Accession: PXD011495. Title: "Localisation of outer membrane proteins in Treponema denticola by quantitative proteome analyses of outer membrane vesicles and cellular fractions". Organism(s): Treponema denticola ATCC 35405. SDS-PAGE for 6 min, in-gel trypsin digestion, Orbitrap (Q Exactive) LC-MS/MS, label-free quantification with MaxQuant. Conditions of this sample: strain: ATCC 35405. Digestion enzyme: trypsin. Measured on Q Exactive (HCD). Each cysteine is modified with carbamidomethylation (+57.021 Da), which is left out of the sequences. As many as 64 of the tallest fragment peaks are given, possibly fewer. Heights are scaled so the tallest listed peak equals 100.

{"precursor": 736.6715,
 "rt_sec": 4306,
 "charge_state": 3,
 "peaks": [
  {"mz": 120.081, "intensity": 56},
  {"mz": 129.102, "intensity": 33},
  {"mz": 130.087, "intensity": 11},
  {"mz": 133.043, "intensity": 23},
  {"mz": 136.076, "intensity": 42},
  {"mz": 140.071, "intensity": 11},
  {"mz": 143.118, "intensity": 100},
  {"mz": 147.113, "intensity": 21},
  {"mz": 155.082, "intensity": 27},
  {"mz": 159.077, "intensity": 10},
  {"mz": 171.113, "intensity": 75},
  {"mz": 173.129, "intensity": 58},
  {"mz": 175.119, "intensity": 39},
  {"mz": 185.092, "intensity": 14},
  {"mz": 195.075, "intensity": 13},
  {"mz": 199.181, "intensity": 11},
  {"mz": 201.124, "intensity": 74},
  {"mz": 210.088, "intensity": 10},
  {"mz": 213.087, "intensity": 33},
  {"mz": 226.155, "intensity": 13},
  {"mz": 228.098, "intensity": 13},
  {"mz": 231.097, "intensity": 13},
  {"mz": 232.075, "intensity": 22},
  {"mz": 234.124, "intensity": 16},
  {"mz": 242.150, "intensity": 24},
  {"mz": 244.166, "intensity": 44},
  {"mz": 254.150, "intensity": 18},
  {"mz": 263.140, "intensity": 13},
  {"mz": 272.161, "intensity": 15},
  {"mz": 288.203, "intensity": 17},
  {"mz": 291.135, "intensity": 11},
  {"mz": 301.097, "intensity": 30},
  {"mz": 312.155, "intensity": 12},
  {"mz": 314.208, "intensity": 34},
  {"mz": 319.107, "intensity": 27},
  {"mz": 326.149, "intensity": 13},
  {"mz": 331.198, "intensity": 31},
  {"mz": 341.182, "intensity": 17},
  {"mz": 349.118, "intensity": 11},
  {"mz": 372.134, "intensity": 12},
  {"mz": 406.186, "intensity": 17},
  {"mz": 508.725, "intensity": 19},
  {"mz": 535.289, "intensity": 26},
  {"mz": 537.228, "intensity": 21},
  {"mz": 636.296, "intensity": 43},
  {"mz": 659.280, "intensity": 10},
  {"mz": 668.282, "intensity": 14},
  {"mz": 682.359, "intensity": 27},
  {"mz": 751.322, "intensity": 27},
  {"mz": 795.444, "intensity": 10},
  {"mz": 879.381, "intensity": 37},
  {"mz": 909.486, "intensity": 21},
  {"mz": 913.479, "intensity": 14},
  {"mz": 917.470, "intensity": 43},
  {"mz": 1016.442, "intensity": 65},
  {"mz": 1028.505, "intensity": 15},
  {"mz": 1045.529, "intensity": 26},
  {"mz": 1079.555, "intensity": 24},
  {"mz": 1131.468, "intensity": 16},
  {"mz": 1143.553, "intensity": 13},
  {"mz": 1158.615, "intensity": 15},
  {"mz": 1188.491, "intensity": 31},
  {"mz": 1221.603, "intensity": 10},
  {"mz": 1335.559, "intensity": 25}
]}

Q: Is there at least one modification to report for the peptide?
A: The answer is no.

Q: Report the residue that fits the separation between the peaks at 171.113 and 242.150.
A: That is a gap of 71.037, so it matches alanine (A) (residue mass 71.037).

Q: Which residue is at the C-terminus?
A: Residue: arginine (R).

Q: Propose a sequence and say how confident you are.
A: AVACSALSIFGDHQDVMACR (prob. 0.99)

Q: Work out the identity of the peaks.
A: 175.119 = y1, 406.186 = y3, 537.228 = y4, 636.296 = y5, 751.322 = y6, 879.381 = y7, 1016.442 = y8, 508.725 = y8++, 1131.468 = y9, 1188.491 = y10, 1335.559 = y11, 668.282 = y11++, 171.113 = b2, 242.150 = b3, 659.280 = y11-H2O++, 143.118 = a2, 254.150 = internal SAL-H2O, 272.161 = internal SAL, 301.097 = internal ACS-H2O, 314.208 = internal LSI, 319.107 = internal ACS, 120.081 = immonium F, 133.043 = immonium C(cam)

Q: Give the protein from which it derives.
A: Pyruvate ferredoxin/flavodoxin oxidoreductase family protein (TDE_0665, Q73PY0), residues 117 to 136.